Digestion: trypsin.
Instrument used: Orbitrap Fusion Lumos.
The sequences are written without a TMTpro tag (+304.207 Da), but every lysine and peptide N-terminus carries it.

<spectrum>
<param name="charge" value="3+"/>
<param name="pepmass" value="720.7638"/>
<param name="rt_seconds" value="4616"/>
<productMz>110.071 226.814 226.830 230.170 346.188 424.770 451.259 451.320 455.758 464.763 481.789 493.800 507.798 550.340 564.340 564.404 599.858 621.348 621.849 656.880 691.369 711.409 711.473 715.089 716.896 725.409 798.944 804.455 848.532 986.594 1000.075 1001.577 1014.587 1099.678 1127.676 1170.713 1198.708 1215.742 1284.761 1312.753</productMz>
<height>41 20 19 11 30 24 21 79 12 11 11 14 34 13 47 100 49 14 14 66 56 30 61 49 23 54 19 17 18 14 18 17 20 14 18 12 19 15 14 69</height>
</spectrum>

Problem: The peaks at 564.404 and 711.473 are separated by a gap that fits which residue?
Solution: The separation is 147.069, consistent with phenylalanine (F) at residue mass 147.068.

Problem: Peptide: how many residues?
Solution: Residue count: 13.

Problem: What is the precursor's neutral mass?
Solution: A neutral mass of 2159.270 Da follows from (m/z − 1.00728) × 3.

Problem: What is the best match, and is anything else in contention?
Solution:
* RDDIPLLANHFLK, 0.99

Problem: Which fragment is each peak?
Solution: 564.404 y2 | 451.320 y1 | 1312.753 b9 | 656.880 b9++ | 711.473 y3 | 691.369 b3 | 725.409 b10++ | 715.089 parent-NH3+++ | 599.858 b8++ | 564.340 b7++ | 110.071 Imm-H | 507.798 b6++ | 346.188 b3++ | 424.770 y4++ | 716.896 b10-NH3++ | 451.259 b5++ | 1014.587 b6 | 1198.708 b8 | 798.944 b11++ | 1127.676 b7 | 848.532 y4 | 804.455 b4 | 1099.678 a7 | 1284.761 a9 | 986.594 a6 | 1170.713 a8 | 481.789 y5++